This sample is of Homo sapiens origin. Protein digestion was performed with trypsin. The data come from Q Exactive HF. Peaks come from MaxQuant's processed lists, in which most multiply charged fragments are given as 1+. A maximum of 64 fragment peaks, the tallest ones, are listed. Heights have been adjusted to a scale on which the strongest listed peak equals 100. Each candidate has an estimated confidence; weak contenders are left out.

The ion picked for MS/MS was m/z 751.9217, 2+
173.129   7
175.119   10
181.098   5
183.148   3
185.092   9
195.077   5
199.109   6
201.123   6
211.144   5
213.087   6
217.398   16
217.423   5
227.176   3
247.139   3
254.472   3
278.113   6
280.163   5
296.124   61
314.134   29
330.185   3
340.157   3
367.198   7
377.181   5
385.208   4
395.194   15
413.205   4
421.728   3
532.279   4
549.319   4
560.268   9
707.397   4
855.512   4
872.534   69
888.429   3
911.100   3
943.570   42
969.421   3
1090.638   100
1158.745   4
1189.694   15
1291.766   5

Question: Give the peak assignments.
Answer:
internal-TV-CO: 173.129
y1: 175.119
internal-PT-H2O: 181.098
internal-PI-CO: 183.148
a2: 185.092
b2-H2O: 195.077
internal-PT: 199.109
internal-TV: 201.123
internal-PI: 211.144
b2: 213.087
internal-IL: 227.176
b3-H2O: 296.124
b3: 314.134
a4: 385.208
b4-H2O: 395.194
b4: 413.205
a5: 532.279
y4: 549.319
b5: 560.268
y7-NH3: 855.512
y7: 872.534
y8: 943.570
y9: 1090.638
y10: 1189.694

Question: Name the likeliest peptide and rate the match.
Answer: DPTVFAPILNFLR
Confidence: very high
Close rivals: n/a

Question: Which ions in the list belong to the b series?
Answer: b2, b3, b4 and b5.

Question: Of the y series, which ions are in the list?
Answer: y1, y4, y7, y8, y9 and y10.